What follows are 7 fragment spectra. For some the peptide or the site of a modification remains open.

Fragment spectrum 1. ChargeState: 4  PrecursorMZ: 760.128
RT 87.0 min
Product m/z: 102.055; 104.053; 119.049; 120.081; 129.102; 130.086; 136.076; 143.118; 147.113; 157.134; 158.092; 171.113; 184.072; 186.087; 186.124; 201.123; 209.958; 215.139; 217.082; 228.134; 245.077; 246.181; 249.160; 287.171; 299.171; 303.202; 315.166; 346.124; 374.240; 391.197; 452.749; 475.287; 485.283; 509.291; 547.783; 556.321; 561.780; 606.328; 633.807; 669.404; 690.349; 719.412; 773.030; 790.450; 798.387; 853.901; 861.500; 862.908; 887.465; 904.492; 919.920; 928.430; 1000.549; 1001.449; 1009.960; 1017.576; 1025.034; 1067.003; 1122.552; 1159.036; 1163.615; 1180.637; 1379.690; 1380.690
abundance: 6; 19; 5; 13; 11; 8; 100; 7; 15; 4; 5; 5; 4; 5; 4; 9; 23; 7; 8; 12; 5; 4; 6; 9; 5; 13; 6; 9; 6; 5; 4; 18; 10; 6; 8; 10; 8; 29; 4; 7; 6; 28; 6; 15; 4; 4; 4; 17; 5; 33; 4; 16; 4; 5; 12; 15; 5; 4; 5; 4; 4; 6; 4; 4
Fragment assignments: 102.055 = immonium E, 104.053 = immonium M, 129.102 = y1-H2O, 130.086 = y1-NH3, 136.076 = immonium Y, 143.118 = internal GL-CO, 147.113 = y1, 158.092 = internal NA-CO, 171.113 = internal GL, 184.072 = b3-H2O, 186.087 = internal NA, 201.123 = internal IS, 215.139 = internal IT, 217.082 = internal TD, 228.134 = internal LN, 245.077 = internal DE, 246.181 = y2, 287.171 = a4, 299.171 = internal LNA, 303.202 = y3, 315.166 = b4, 346.124 = internal TDE, 374.240 = y4, 391.197 = internal YLN, 452.749 = y9++, 475.287 = y5, 509.291 = y10++, 561.780 = b11++, 606.328 = y6, 633.807 = b13++, 690.349 = b14++, 719.412 = y7, 790.450 = y8, 798.387 = b16++, 853.901 = b17-H2O++, 862.908 = b17++, 887.465 = y9-NH3, 904.492 = y9, 919.920 = b18-NH3++, 928.430 = b18++, 1000.549 = y10-NH3, 1001.449 = b19-NH3++, 1009.960 = b19++, 1017.576 = y10, 1122.552 = b11, 1159.036 = b22++, 1163.615 = y11-NH3, 1180.637 = y11, 1379.690 = b14, 1380.690 = b14 isotope
First choice: GSGLNVETHNISGITDEMYLNALMTAGVK selected as M+2
Probability: 99%
Formula: C129H211N35O45S2 | Monoisotopic mass: 3034.4740 Da | Protein: Uncharacterized protein YpuA (ypuA, P31847) | Observed mass: 3036.483 Da (M+2 peak) | Order not shown by the fragments: G1-L4, N5-I11, S12-G13, T15-D16

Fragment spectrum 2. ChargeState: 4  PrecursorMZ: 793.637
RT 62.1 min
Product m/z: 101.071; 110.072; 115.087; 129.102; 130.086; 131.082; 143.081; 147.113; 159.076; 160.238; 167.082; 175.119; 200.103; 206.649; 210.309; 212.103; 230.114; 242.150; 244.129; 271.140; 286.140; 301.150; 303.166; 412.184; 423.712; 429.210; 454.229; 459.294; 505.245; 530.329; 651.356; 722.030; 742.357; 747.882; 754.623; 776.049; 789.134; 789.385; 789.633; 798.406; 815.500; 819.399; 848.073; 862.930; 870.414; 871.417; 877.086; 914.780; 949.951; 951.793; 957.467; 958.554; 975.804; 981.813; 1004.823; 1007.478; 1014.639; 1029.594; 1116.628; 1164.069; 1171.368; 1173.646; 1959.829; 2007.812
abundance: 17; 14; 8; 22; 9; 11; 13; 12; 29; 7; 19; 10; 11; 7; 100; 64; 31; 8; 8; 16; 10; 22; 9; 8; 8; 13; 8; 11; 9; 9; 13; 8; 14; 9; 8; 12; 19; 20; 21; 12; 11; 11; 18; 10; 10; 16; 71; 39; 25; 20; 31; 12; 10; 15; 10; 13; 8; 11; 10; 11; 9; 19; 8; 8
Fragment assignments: 101.071 = immonium Q, 110.072 = immonium H, 115.087 = internal AA-CO, 131.082 = a2, 143.081 = internal AA, 159.076 = b2, 175.119 = y1, 200.103 = internal AQ, 212.103 = b3-H2O, 230.114 = b3, 242.150 = internal QL, 244.129 = internal DK, 271.140 = internal AAQ, 301.150 = b4, 412.184 = b5-NH3, 429.210 = b5, 742.357 = y6, 747.882 = y12++, 776.049 = y19+++, 789.134 = parent-NH3++++, 789.385 = parent-NH3++++ isotope, 789.633 = parent-NH3++++ 2nd isotope, 798.406 = y13++, 848.073 = y21+++, 862.930 = y14++, 870.414 = y7, 871.417 = y7 isotope, 877.086 = y22+++, 914.780 = y23+++, 949.951 = y15++, 957.467 = y24+++, 1004.823 = y26+++, 1007.478 = y8
First choice: ASAAQLSSEADKLC[+71.0371]ETVFQLHQSQHQSR selected as M+1
Probability: 90%
Protein: Dynamin-like protein A (dynA, P54159) | Observed mass: 3170.519 Da (M+1 peak)

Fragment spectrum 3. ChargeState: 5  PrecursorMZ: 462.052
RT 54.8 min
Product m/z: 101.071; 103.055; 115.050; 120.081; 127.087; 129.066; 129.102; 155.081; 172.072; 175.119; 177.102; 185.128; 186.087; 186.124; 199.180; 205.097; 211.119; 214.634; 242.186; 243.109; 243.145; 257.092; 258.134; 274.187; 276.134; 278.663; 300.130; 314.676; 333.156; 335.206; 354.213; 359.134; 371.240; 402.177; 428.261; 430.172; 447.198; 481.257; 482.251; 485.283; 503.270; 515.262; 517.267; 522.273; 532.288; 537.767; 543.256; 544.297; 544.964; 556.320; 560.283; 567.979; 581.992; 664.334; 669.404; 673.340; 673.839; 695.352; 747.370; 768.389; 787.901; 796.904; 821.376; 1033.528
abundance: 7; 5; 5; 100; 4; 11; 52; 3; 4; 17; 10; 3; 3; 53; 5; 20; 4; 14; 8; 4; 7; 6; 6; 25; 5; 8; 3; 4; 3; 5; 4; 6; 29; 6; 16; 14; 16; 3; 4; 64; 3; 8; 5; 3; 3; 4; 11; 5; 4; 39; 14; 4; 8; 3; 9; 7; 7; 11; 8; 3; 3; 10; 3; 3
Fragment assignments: no assignments
First choice: unidentified
Observed mass: 2305.224 Da

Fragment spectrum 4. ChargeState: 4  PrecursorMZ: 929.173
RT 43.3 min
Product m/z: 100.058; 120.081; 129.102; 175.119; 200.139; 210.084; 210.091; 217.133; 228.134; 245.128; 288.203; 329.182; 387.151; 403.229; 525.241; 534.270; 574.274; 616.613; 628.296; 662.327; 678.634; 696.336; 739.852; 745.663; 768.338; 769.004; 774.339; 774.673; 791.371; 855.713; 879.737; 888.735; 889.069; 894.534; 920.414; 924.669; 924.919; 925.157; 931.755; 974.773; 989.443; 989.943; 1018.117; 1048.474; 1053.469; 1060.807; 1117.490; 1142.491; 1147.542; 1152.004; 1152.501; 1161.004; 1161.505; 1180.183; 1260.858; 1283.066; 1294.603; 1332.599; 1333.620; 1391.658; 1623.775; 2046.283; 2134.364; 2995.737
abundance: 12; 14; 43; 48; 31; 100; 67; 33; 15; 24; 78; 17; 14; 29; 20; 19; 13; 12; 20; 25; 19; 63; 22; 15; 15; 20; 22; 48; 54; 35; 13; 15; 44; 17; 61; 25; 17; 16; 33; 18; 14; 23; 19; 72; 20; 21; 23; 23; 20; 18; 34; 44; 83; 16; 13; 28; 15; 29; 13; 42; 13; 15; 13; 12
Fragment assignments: 120.081 = immonium F, 175.119 = y1, 200.139 = b2, 217.133 = internal PF-CO, 228.134 = internal VQ, 245.128 = internal PF, 288.203 = y2, 329.182 = b3, 387.151 = internal QEE, 403.229 = y3, 534.270 = y4, 574.274 = y9++, 616.613 = b17+++, 628.296 = b6, 662.327 = y5, 678.634 = b19+++, 696.336 = y11++, 739.852 = y12++, 774.339 = b22+++, 774.673 = b22+++ isotope, 791.371 = y6, 855.713 = b24+++, 888.735 = b25+++, 889.069 = b25+++ isotope, 920.414 = y7, 1048.474 = y8, 1117.490 = b21++, 1147.542 = y9, 1152.004 = b22-H2O++, 1152.501 = b22-NH3++, 1161.004 = b22++, 1161.505 = b22++ isotope, 1283.066 = b24++, 1294.603 = y10, 1332.599 = b25++, 1391.658 = y11
First choice: AKEPSDSPVYNHHENAAEGAESPFVQEEQMDIR selected as M+2
Probability: 95%
Formula: C157H235N45O58S | Monoisotopic mass: 3710.6543 Da | Protein: DNA translocase SftA (sftA, C0SP86) | Observed mass: 3712.663 Da (M+2 peak) | Order not shown by the fragments: A1-K2, P4-D6, S7-A17, E18-G19, A20-E21

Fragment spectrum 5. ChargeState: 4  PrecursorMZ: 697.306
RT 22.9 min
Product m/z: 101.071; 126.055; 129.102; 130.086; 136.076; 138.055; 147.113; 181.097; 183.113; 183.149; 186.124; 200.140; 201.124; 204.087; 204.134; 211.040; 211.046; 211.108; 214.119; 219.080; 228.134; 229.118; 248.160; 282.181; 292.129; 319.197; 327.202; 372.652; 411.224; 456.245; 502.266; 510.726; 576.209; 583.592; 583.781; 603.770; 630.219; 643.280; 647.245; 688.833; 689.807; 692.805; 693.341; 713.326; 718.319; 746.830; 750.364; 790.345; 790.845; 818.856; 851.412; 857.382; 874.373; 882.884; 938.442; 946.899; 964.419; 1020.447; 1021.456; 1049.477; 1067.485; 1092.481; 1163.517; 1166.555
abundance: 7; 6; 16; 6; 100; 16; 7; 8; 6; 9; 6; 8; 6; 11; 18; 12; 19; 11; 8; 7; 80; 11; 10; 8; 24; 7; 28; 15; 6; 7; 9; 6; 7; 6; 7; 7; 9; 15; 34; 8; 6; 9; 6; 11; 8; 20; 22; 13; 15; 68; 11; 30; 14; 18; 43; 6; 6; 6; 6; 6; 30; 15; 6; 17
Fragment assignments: 101.071 = immonium Q, 129.102 = y1-H2O, 130.086 = y1-NH3, 136.076 = immonium Y, 147.113 = y1, 186.124 = y2-H2O, 200.140 = internal AK, 204.134 = y2, 219.080 = b2, 282.181 = internal API, 292.129 = internal YQ, 502.266 = internal PIYQ, 576.209 = b5, 630.219 = b6-NH3, 643.280 = y20+++, 647.245 = b6, 689.807 = y14++, 713.326 = y22+++, 718.319 = y15++, 746.830 = y16++, 790.345 = y17++, 790.845 = y17++ isotope, 818.856 = y18++, 857.382 = b8, 874.373 = y8-NH3, 882.884 = y19++, 964.419 = y20++, 1020.447 = b9, 1021.456 = b9 isotope, 1092.481 = y10, 1163.517 = y11
First choice: AM(ox)NQDAPIYQGSGGGSAASNDDEEAKGK selected as M+2
Probability: 99%
Formula: C111H174N34O48S | Monoisotopic mass: 2783.1940 Da | Protein: PTS system fructose-specific EIIABC component (fruA, P71012) | Observed mass: 2785.195 Da (M+2 peak) | Order not shown by the fragments: A1-M2, N3-D5, P7-I8, G15-A17, S19-K26

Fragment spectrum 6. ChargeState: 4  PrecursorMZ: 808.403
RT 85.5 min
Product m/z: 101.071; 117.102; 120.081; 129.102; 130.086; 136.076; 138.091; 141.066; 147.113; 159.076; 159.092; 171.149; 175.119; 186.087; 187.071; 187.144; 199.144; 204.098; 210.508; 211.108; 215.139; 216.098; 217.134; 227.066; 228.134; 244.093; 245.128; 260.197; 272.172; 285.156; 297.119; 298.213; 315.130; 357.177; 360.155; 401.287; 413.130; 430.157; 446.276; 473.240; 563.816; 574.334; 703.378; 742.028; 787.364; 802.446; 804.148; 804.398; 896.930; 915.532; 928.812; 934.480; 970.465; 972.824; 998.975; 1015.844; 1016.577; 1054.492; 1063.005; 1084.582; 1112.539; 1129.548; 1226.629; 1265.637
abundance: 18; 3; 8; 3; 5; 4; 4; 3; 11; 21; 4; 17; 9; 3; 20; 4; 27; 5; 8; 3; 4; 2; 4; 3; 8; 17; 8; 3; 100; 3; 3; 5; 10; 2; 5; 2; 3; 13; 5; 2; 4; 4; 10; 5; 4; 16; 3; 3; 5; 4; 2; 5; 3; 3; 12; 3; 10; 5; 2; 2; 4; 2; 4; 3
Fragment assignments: 101.071 = immonium Q, 120.081 = immonium F, 129.102 = y1-H2O, 130.086 = y1-NH3, 147.113 = y1, 159.076 = a2, 159.092 = immonium W, 187.071 = b2, 260.197 = y2, 297.119 = b3-H2O, 315.130 = b3, 357.177 = internal VEQ, 360.155 = internal DPF, 413.130 = b4-NH3, 430.157 = b4, 446.276 = y3, 473.240 = internal DPFI, 563.816 = y9-H2O++, 574.334 = y4, 703.378 = y5, 787.364 = b7, 802.446 = y6, 915.532 = y7, 1016.577 = y8
First choice: DAQDPFIAQC[+71.0371]ENDPRKSVQTLVEQWLK selected as M+1
Probability: 80%
Next best: another sequence or form (prob. 20%)
Observed mass: 3229.583 Da (M+1 peak)

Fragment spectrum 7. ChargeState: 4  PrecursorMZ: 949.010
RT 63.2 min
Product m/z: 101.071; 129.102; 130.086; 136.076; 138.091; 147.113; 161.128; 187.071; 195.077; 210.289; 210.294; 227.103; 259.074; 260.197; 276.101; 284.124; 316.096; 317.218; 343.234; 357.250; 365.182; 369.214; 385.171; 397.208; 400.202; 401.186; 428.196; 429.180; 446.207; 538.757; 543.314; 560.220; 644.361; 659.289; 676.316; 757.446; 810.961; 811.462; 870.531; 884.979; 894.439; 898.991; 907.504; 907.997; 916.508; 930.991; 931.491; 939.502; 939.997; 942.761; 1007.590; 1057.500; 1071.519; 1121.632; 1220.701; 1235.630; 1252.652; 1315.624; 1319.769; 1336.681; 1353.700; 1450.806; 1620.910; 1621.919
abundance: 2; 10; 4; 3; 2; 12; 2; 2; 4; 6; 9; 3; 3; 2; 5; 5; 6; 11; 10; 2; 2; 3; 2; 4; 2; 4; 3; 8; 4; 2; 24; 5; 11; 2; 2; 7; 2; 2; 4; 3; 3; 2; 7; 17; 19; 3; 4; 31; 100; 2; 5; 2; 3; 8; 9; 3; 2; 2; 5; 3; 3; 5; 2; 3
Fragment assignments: 101.071 = immonium Q, 129.102 = y1-H2O, 130.086 = y1-NH3, 147.113 = y1, 260.197 = y2, 357.250 = y3, 543.314 = y5, 644.361 = y6
First choice: NEEAPLVNGQPVQLTEQGIDLVKFLISTNTGEPLK selected as M+1
Probability: 55%
Next best: another sequence or form (prob. 45%)
Observed mass: 3792.011 Da (M+1 peak)

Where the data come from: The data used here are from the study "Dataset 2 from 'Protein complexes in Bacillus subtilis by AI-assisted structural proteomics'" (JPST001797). organism=Bacillus subtilis subsp. subtilis str. 168. Digested with trypsin. Which instrument? Q Exactive HF.